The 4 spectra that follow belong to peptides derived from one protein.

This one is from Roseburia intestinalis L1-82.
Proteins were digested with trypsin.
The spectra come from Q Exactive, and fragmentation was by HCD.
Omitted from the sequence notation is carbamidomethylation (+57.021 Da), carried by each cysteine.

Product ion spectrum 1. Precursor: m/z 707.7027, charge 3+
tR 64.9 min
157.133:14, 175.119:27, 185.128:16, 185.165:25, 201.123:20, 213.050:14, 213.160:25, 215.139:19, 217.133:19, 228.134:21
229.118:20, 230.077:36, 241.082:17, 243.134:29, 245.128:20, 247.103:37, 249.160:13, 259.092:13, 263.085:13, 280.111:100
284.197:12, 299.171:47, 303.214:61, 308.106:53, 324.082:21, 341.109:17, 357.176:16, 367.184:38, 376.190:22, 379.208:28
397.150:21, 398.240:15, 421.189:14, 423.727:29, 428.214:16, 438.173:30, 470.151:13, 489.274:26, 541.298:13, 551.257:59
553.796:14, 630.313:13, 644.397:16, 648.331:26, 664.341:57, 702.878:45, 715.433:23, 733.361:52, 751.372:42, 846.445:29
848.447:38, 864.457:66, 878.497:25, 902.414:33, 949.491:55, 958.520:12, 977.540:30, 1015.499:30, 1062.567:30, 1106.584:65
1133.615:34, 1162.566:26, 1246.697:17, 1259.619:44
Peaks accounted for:
mz,ion
230.077,y2-NH3
247.103,y2
284.197,int. ALV
299.171,int. INA
357.176,int. DQL
367.184,b7-H2O++
376.190,b7++
398.240,int. NALV
423.727,b8-H2O++
428.214,int. EINA
438.173,b4
489.274,b9++
551.257,b5
553.796,b10++
664.341,b6
702.878,b13++
733.361,b7-H2O
751.372,b7
846.445,b8-H2O
864.457,b8
902.414,y8
977.540,b9
1015.499,y9
1106.584,b10
Best match: HGDQLISLLEINALVEENN (prob. 0.99)

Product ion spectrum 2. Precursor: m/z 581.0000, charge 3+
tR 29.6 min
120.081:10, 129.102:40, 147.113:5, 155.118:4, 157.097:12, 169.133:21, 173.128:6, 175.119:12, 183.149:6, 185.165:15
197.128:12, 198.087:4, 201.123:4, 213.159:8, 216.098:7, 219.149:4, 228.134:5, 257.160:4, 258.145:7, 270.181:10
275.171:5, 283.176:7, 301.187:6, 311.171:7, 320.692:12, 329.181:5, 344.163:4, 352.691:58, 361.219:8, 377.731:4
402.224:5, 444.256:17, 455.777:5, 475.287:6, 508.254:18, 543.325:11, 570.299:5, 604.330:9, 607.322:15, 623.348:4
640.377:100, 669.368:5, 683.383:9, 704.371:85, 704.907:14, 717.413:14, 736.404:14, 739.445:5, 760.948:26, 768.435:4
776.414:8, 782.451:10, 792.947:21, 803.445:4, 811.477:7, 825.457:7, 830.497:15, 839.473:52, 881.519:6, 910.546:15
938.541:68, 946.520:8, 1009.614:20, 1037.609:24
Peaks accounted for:
mz,ion
129.102,a2
157.097,b2
169.133,int. VP-CO
175.119,y1
185.165,int. VI-CO
197.128,int. VP
213.159,int. VI
228.134,int. IN
257.160,y2-NH3
270.181,b3
320.692,y6-CH4SO++
344.163,int. PVM(ox)
352.691,y6++
361.219,y3
402.224,y7++
444.256,y4-CH4SO
508.254,y4
543.325,y5-CH4SO
607.322,y5
640.377,y6-CH4SO
704.371,y6
736.404,y13++
739.445,y7-CH4SO
760.948,y14-CH4SO++
792.947,y14++
803.445,y7
811.477,a8
839.473,b8
910.546,a9
938.541,b9
1009.614,a10
1037.609,b10
Best match: GVINLRGEVVPVM(ox)SVR (prob. 0.99)
Looks chimeric with: AGSILIESIQK, charge 2, m/z 579.84; its peaks: y1 147.113, b3 216.098, y2 275.171, b4 329.181, y4 475.287, y5 604.330, y6 717.413, y7 830.497

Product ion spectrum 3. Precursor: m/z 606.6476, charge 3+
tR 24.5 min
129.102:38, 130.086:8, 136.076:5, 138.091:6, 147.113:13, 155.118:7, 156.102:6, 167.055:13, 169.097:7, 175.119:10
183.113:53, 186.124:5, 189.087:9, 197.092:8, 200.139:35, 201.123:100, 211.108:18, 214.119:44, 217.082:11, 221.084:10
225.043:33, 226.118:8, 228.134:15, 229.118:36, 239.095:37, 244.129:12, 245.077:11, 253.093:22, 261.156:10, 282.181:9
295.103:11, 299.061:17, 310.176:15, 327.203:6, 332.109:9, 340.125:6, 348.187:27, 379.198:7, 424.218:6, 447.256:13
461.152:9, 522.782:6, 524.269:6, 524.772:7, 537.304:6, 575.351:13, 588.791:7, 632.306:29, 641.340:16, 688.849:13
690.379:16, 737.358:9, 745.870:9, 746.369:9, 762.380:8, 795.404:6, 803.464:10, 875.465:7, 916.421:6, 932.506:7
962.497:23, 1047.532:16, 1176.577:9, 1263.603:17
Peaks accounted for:
mz,ion
129.102,y1-H2O
130.086,y1-NH3
147.113,y1
186.124,int. VN-CO
189.087,int. SE-CO
200.139,int. NL-CO
201.123,a2
211.108,b2-H2O
214.119,int. VN
217.082,int. SE
228.134,int. NL
229.118,b2
244.129,y2-NH3
245.077,int. ED
261.156,y2
310.176,b3-H2O
327.203,int. VNL
332.109,int. SED
348.187,y3
424.218,b4-H2O
447.256,y4
461.152,int. SEDE
524.269,y9++
524.772,y9++ isotope
537.304,b5-H2O
575.351,y5
588.791,y10++
632.306,y11++
688.849,y12++
690.379,y6
737.358,y13-NH3++
745.870,y13++
746.369,y13++ isotope
795.404,y14++
803.464,y7
932.506,y8
1047.532,y9
1176.577,y10
1263.603,y11
Best match: EVVNLSEDEIDKVSNK (prob. 0.99)

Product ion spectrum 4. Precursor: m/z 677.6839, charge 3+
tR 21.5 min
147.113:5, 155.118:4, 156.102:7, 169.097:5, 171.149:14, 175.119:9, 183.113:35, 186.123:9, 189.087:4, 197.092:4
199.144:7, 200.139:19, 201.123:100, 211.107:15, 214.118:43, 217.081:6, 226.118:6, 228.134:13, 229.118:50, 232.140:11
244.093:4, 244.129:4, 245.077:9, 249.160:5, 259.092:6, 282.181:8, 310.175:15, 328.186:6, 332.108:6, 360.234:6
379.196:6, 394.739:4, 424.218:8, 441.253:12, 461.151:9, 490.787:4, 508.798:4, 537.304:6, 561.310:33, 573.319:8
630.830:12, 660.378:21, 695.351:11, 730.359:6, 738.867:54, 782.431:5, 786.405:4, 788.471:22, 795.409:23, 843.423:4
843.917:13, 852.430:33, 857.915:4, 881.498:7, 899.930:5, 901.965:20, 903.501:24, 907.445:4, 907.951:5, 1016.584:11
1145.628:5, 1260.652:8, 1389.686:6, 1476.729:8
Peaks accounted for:
mz,ion
171.149,int. VV-CO
175.119,y1
186.123,int. KG
189.087,int. SE-CO
199.144,int. VV
200.139,int. NL-CO
201.123,a2
211.107,b2-H2O
214.118,int. VN
217.081,int. SE
228.134,int. NL
229.118,b2
232.140,y2
244.129,int. DK
245.077,int. ED
310.175,b3-H2O
328.186,b3
332.108,int. SED
360.234,y3
394.739,y7++
424.218,b4-H2O
461.151,int. SEDE
508.798,y9++
537.304,b5-H2O
561.310,y5
573.319,y10++
630.830,y11++
660.378,y6
695.351,y12++
730.359,y13-NH3++
738.867,y13++
786.405,y14-H2O++
788.471,y7
795.409,y14++
843.423,y15-H2O++
843.917,y15-NH3++
852.430,y15++
901.965,y16++
903.501,y8
1016.584,y9
1145.628,y10
1260.652,y11
1389.686,y12
1476.729,y13
Best match: EVVNLSEDEIDKVSNKGR (prob. 0.99)

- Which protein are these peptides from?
  CheW-like protein (cheW_2, C7GBT3).

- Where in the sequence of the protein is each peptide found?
  GVINLRGEVVPVMSVR (54-69), EVVNLSEDEIDKVSNK (105-120), EVVNLSEDEIDKVSNKGR (105-122), HGDQLISLLEINALVEENN (130-148).

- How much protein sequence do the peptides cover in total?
  The covered part amounts to 53 of 148 residues (36%).